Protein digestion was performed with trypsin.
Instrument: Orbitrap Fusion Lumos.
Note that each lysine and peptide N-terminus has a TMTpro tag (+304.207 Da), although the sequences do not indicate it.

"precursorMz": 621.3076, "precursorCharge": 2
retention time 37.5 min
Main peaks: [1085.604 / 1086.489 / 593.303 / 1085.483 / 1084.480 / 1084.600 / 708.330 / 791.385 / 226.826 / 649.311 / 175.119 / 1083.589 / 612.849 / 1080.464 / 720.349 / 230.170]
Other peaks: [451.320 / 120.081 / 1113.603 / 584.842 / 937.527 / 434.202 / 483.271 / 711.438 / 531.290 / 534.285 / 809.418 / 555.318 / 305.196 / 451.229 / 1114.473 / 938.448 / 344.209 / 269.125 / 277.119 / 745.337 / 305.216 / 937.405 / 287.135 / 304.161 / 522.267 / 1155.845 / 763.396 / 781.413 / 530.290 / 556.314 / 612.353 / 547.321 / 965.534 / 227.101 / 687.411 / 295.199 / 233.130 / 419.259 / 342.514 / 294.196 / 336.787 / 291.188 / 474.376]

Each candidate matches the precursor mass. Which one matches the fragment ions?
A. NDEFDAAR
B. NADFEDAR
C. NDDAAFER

C. Series b and y, matched ions: 4 for A, 2 for B and 12 for C.

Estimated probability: 0.99
Ions assigned:
y1	175.119
y2	304.161
y3	451.229
y4	522.267
y5	593.303
y6	708.330
b1	419.259
b2	534.285
b3	649.311
b4	720.349
b5	791.385
b6	938.448
y2-NH3	287.135
y3-NH3	434.202
immonium F	120.081
tag ion	305.216